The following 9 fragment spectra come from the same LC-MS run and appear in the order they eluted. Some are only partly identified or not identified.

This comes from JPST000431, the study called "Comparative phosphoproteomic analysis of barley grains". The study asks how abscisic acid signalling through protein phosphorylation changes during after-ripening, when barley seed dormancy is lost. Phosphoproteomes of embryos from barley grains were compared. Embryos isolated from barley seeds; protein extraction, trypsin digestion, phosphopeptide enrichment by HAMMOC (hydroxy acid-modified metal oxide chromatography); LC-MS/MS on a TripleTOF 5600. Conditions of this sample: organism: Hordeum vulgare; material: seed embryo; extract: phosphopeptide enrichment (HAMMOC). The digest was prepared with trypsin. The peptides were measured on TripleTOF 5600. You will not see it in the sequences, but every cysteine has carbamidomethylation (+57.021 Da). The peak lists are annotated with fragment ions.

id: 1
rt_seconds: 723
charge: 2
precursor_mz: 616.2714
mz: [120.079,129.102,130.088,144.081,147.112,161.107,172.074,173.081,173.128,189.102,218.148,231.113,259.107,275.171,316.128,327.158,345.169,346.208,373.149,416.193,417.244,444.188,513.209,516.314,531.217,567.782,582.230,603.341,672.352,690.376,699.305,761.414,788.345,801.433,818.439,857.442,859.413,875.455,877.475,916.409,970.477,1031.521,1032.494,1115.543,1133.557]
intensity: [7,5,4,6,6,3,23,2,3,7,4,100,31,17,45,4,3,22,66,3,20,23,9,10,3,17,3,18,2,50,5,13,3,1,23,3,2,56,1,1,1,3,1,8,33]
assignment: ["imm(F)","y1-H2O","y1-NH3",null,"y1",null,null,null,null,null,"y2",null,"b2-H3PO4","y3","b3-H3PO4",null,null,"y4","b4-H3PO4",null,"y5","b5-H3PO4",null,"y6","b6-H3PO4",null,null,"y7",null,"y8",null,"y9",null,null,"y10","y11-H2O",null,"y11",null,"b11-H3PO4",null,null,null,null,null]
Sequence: [Acetyl]-S[Phospho]FGGASSVAAGAK
Posterior probability: 0.99
Other possibilities: none
Modified residues: acetylation on the N-terminus and phosphorylation on S1; Calculated monoisotopic mass: 1230.5282 Da; Error: +0.1 ppm; Bonds covered: 11 of 12; Residues the ladder does not order: S1-F2

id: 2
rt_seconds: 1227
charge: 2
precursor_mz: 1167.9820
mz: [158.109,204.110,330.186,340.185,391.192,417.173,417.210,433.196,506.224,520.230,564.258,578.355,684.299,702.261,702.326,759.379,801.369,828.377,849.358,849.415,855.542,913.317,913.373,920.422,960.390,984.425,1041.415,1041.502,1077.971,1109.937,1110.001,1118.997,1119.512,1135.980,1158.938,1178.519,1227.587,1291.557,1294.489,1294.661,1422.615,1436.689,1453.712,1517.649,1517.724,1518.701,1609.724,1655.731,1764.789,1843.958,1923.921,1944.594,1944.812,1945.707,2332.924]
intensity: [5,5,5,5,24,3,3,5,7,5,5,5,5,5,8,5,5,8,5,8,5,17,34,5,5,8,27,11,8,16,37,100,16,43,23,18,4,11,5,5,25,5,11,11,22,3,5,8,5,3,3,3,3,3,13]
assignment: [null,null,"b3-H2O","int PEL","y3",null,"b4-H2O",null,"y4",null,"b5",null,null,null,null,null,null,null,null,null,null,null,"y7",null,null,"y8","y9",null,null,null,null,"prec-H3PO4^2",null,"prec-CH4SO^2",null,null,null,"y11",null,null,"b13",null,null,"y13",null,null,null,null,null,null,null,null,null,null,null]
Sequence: TVFSESS[Phospho]PELHGAPM[Oxidation]YDSER
Posterior probability: 0.35
Other possibilities: T[Phospho]VFSESSPELHGAPM[Oxidation]YDSER [0.25]; TVFSES[Phospho]SPELHGAPM[Oxidation]YDSER [0.20]; TVFS[Phospho]ESSPELHGAPM[Oxidation]YDSER [0.05]

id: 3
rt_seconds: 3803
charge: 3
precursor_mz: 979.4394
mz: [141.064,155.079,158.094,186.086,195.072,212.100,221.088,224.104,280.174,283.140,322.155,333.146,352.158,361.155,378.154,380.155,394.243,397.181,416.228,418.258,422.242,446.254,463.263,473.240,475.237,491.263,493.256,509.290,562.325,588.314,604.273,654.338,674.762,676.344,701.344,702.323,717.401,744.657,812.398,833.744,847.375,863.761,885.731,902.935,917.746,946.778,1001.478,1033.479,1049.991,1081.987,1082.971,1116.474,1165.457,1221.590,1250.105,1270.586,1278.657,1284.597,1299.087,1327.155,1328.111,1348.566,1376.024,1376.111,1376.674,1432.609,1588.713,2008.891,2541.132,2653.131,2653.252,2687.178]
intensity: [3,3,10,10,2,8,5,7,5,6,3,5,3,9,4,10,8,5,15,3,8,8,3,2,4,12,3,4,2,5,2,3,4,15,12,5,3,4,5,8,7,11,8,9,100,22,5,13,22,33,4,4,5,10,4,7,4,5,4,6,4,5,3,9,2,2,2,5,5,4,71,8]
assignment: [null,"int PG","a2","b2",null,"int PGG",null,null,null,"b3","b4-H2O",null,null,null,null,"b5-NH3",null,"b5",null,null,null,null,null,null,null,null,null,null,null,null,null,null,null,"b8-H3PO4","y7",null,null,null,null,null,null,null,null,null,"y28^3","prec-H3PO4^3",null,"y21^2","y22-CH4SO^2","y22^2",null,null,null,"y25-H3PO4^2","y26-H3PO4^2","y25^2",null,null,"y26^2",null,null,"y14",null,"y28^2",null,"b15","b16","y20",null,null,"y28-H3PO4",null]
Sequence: NAPGGPLS[Phospho]PGGFSVNRPGTGGMM[Oxidation]PGM[Oxidation]PGAR
Posterior probability: 0.30
Other possibilities: NAPGGPLS[Phospho]PGGFSVNRPGTGGM[Oxidation]MPGM[Oxidation]PGAR [0.30]; NAPGGPLS[Phospho]PGGFSVNRPGTGGMM[Oxidation]PGMP[Oxidation]GAR [0.15]; NAPGGPLS[Phospho]PGGFSVNRPGTGGM[Oxidation]MPGMP[Oxidation]GAR [0.15]

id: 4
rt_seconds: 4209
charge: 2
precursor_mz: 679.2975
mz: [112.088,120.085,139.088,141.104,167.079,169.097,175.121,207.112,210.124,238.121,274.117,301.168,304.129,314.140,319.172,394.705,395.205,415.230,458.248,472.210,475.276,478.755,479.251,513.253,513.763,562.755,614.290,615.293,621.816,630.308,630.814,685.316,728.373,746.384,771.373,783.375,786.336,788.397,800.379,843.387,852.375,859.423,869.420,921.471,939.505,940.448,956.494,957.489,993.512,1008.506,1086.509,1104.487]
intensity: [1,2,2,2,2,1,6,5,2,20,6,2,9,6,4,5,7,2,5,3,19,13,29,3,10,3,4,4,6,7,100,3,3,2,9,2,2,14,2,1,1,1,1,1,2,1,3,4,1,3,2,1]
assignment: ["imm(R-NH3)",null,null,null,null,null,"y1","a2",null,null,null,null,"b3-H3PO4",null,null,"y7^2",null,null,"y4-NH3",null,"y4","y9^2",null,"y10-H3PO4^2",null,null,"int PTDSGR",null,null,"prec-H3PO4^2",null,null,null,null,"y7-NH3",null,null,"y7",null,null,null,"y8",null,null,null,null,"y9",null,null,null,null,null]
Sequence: SFS[Phospho]PAPTDSGRR
Posterior probability: 0.90
Other possibilities: S[Phospho]FSPAPTDSGRR [0.10]
Modified residues: phosphorylation on S3; Calculated monoisotopic mass: 1356.5823 Da; Error: -1.4 ppm; Bonds covered: 5 of 11; Residues the ladder does not order: S1-S3, P6-D8, S9-R11

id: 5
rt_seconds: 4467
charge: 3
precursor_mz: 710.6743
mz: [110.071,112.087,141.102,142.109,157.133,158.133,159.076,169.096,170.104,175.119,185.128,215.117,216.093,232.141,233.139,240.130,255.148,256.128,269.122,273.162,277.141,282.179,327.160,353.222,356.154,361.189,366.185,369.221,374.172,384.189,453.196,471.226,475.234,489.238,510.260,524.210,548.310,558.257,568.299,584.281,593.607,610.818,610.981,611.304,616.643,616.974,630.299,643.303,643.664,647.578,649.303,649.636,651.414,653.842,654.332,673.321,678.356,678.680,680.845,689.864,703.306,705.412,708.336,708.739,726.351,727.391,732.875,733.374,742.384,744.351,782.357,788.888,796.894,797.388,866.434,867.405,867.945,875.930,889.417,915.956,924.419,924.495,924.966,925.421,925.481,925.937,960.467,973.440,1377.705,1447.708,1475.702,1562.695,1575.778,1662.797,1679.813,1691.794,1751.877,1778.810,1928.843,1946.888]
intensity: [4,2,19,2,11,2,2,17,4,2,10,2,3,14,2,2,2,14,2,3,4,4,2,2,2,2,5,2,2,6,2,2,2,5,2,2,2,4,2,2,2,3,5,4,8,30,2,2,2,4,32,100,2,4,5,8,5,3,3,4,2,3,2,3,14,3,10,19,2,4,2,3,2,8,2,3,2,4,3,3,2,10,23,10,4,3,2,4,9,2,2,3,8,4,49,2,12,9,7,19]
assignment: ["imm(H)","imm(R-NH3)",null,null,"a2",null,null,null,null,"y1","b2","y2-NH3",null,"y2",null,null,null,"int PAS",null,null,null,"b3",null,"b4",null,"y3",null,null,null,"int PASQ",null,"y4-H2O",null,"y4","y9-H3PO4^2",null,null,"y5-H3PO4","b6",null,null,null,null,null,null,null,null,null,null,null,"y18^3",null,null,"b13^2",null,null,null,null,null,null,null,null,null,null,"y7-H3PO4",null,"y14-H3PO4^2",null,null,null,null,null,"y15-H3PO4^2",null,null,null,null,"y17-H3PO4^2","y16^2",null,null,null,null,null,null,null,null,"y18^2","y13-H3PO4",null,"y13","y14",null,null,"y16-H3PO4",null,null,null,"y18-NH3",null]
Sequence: IAPASQSASSLHRPAS[Phospho]QEGR
Posterior probability: 0.95
Other possibilities: none
Modified residues: phosphorylation on S16; Calculated monoisotopic mass: 2129.0015 Da; Error: -0.2 ppm; Bonds covered: 10 of 19; Residues the ladder does not order: I1-A2, S5-Q6, A8-R13, P14-S16

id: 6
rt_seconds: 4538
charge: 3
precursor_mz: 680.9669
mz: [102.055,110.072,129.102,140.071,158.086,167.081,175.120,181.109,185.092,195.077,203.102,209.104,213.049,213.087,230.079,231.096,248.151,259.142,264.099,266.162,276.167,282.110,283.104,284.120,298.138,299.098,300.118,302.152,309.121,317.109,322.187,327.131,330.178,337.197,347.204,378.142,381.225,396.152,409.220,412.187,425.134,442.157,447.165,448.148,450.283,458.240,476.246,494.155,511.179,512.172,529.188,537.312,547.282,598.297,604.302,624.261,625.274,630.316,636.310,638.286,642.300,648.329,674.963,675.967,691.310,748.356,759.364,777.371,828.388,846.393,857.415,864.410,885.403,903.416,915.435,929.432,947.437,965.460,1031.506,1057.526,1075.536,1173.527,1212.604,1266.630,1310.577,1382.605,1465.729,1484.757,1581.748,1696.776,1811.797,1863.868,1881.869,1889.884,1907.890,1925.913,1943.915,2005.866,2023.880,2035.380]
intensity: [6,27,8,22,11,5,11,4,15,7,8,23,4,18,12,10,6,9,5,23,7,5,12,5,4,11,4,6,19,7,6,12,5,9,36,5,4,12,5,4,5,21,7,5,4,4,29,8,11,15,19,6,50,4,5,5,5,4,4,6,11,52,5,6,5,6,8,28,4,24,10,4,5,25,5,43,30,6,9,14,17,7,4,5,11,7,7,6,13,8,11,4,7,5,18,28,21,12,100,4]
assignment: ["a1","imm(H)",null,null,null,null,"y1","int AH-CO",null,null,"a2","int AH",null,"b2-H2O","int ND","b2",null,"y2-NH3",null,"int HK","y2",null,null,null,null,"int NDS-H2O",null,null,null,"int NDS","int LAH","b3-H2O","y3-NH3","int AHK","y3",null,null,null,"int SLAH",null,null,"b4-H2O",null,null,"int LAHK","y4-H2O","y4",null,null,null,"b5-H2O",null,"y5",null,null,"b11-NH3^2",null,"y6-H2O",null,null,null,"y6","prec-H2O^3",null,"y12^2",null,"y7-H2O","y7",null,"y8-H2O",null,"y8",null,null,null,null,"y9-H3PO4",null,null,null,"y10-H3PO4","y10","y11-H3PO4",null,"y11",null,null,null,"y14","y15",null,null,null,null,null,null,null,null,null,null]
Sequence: ETNDSLAHKT[Phospho]SETAEATR
Posterior probability: 0.50
Other possibilities: ETNDSLAHKTS[Phospho]ETAEATR [0.45]

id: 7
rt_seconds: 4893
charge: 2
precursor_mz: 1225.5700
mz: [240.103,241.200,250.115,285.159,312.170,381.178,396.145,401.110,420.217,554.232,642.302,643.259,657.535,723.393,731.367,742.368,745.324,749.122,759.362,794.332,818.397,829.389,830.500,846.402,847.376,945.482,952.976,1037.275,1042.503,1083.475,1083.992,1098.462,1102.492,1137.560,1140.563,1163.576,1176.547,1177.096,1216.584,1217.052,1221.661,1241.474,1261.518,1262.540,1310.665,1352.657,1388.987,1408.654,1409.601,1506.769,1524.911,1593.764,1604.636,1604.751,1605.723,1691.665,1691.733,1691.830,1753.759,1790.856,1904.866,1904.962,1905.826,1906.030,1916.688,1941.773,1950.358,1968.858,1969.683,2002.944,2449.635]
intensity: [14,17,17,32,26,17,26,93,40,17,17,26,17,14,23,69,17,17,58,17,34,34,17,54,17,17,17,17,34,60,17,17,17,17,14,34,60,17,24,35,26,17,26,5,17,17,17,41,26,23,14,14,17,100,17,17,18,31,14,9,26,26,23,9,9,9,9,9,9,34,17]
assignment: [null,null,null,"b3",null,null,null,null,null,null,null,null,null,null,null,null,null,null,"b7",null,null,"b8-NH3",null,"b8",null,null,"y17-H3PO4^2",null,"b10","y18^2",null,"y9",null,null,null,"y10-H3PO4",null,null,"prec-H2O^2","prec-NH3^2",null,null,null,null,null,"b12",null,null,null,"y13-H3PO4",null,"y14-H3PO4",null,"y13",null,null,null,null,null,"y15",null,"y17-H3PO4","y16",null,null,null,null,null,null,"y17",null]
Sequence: AVNYPDVSPVFYSLQQENAT[Phospho]K
Posterior probability: 0.50
Other possibilities: AVNYPDVSPVFYS[Phospho]LQQENATK [0.40]

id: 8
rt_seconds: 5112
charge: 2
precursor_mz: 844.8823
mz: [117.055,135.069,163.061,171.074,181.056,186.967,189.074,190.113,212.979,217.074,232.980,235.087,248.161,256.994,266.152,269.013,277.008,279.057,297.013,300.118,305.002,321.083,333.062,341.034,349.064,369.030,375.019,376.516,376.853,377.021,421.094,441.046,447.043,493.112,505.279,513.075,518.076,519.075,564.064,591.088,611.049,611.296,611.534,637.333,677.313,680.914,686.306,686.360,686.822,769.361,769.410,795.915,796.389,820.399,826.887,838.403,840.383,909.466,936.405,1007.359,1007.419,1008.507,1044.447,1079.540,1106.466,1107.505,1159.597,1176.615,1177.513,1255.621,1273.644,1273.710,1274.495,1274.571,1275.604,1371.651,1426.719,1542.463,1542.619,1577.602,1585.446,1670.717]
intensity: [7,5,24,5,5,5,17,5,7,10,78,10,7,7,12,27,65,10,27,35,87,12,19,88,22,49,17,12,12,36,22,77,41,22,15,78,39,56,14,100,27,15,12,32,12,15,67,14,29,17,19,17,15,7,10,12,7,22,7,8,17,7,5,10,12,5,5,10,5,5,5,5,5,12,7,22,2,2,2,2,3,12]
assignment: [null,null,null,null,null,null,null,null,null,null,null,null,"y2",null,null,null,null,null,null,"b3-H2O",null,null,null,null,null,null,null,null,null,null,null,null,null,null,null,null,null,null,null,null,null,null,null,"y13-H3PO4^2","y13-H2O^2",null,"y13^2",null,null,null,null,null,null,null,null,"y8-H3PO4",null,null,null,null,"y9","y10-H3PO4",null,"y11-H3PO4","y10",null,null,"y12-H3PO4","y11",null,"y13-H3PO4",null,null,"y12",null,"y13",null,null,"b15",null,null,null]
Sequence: [Acetyl]-SSTPPAVAS[Phospho]PASEHTK
Posterior probability: 0.98
Other possibilities: none
Modified residues: acetylation on the N-terminus and phosphorylation on S9; Calculated monoisotopic mass: 1687.7454 Da; Error: +2.7 ppm; Bonds covered: 7 of 15; Residues the ladder does not order: S1-T3, A8-H14

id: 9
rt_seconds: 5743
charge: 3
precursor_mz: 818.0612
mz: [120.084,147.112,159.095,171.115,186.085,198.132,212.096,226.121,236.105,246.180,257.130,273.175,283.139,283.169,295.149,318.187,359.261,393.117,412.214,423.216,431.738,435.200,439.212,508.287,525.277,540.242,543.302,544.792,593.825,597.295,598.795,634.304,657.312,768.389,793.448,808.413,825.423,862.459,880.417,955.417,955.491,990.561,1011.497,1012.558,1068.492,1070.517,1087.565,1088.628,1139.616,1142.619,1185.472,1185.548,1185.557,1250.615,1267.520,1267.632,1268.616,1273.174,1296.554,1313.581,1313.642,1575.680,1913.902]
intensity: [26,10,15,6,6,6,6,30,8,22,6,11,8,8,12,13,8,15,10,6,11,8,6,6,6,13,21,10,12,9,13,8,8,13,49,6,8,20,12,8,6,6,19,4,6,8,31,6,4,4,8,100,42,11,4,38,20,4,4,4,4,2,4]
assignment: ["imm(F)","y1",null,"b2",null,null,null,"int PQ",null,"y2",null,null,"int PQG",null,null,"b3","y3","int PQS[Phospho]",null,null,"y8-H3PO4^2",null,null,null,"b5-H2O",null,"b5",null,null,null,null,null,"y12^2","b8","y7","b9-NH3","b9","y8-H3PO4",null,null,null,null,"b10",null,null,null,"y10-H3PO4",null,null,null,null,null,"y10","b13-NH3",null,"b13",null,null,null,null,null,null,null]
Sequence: IGFPQGPAGWQGAPQS[Phospho]PSSYIVK
Posterior probability: 0.99
Other possibilities: none
Modified residues: phosphorylation on S16; Calculated monoisotopic mass: 2451.1624 Da; Error: -0.3 ppm; Bonds covered: 12 of 22; Residues the ladder does not order: I1-G2, P4-Q5, G6-A8, G12-A13, P14-S16, P17-Y20